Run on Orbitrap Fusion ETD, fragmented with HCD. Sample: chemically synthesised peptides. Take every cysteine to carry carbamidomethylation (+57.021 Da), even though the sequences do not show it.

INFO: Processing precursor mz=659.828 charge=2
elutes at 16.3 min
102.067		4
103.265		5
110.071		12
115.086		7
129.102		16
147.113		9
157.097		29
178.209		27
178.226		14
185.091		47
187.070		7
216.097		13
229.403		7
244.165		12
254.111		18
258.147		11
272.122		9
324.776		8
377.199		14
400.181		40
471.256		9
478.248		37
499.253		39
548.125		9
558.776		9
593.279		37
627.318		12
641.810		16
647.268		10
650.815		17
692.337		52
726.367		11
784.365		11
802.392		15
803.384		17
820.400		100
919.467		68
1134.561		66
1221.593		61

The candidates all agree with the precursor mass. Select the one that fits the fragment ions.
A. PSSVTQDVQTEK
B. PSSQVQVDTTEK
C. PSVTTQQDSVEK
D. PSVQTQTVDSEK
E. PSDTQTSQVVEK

B; PSSQVQVDTTEK. b and y ion matches: 6 for A, 15 for B, 4 for C, 4 for D and 4 for E.

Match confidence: 99%
Ion assignments:
  129.102 y1-H2O
  147.113 y1
  157.097 a2
  185.091 b2
  216.097 int. SQ
  254.111 b3-H2O
  258.147 y2-H2O
  272.122 b3
  377.199 y3
  400.181 b4
  471.256 a5
  478.248 y4
  499.253 b5
  558.776 y10-H2O²⁺
  593.279 y5
  627.318 b6
  650.815 parent-H2O²⁺
  692.337 y6
  726.367 b7
  802.392 y7-H2O
  803.384 y7-NH3
  820.400 y7
  919.467 y8
  1134.561 y10
  1221.593 y11